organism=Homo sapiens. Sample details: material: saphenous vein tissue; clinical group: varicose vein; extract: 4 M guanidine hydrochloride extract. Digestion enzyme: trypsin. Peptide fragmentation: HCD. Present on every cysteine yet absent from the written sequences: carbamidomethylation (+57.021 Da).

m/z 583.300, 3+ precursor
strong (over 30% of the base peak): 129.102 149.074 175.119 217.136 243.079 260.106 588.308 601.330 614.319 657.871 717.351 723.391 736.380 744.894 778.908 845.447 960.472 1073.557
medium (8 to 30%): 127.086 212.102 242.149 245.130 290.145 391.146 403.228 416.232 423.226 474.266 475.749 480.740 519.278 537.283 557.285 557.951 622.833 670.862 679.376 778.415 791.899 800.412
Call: MQMLK(+43.01)LDKENALDR (confidence 50%); (+43.01)-MQMLKLDKENALDR (confidence 25%); (+43.01)-MQMLKLDKENAIDR (confidence 25%)
Neutral mass: 1746.878 Da
Peak assignments under the best match:
  175.12 y1
  290.15 y2
  403.23 y3
  474.27 y4
  588.31 y5
  717.35 y6
  845.45 y7
  423.23 y7++
  960.47 y8
  480.74 y8++
  1073.56 y9
  537.28 y9++
  622.83 y10++
  679.38 y11++
  744.89 y12++
  260.11 b2
  391.15 b3
  614.32 y10-NH3++
  670.86 y11-NH3++
  736.38 y12-NH3++
  800.41 y13-NH3++
  243.08 b2-NH3
  217.14 internal ML-CO
  245.13 internal ML
  416.23 internal MLK(+43.01)